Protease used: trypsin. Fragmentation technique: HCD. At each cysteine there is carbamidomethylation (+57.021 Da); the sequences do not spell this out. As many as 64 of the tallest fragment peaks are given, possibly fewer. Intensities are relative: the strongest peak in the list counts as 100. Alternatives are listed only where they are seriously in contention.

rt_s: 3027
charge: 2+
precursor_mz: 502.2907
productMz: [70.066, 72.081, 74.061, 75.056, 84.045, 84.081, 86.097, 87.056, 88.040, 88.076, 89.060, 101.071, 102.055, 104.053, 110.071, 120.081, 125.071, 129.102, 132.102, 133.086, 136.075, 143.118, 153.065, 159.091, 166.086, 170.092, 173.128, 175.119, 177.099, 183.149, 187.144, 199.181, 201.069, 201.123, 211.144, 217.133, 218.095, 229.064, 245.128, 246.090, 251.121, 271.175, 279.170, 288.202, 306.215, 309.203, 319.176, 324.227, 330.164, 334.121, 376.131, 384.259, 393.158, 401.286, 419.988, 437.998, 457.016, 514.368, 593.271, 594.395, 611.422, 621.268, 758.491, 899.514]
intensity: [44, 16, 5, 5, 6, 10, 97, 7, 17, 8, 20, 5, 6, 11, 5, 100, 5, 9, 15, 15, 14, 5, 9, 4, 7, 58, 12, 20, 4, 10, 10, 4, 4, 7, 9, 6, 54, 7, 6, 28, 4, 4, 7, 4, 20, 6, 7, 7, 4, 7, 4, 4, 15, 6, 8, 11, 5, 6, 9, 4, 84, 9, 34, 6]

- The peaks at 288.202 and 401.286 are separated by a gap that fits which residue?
  It works out to 113.084, which fits leucine or isoleucine (L/I) (residue mass 113.084).

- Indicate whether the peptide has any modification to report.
  No modification to report.

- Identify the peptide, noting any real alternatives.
  NMFPILLR
Estimated probability: 0.99
Runners-up: -

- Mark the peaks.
  175.119 = y1 | 288.202 = y2 | 401.286 = y3 | 514.368 = y4 | 611.422 = y5 | 306.215 = y5 2+ | 758.491 = y6 | 246.090 = b2 | 393.158 = b3 | 271.175 = y2-NH3 | 384.259 = y3-NH3 | 594.395 = y5-NH3 | 229.064 = b2-NH3 | 376.131 = b3-NH3 | 87.056 = a1 | 218.095 = a2 | 183.149 = PI-CO internal | 211.144 = PI internal | 217.133 = FP-CO internal | 245.128 = FP internal | 324.227 = PIL internal | 70.066 = imm(P) | 86.097 = imm(L/I) | 104.053 = imm(M) | 120.081 = imm(F)

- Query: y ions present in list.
  y1, y2, y3, y4, y5 and y6.

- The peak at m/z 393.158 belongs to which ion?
  It is b3 at m/z 393.158: the first 3 residues (NMF), charge 1+.

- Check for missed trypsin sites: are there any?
  Zero.